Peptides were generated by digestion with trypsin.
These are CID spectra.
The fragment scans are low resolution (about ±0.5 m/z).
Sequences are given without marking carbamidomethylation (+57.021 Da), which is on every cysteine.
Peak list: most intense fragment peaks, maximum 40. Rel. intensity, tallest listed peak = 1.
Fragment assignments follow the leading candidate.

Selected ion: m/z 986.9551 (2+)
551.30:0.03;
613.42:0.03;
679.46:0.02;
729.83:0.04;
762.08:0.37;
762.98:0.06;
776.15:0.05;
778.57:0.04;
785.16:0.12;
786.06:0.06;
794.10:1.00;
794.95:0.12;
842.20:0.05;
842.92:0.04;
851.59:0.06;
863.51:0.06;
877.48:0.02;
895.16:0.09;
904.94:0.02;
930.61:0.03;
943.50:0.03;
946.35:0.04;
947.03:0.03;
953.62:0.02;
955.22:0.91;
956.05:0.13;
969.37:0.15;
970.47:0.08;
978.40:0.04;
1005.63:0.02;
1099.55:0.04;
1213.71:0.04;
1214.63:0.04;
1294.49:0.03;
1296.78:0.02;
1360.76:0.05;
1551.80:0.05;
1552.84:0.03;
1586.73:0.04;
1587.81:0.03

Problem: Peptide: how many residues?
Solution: Number of residues: 16.

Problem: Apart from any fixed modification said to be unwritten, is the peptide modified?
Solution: Yes, list oxidation on M15.

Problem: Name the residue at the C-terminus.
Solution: K, that is, lysine.

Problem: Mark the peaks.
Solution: 551.30: y4; 679.46: y5; 1099.55: y8; 1213.71: y9; 1360.76: y10; 1586.73: y12; 794.10: y12++; 851.59: y13++; 895.16: y14++; 613.42: b6; 1294.49: b11; 1551.80: b13; 953.62: y7-NH3; 785.16: y12-H2O++; 1214.63: y9 M+1; 1552.84: b13 M+1; 1587.81: y12 M+1

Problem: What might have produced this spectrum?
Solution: ALSDPEFNEQYKEQM(+15.99)K
How sure: 0.99

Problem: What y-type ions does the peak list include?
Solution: y4, y5, y8, y9, y10, y12, y13 and y14.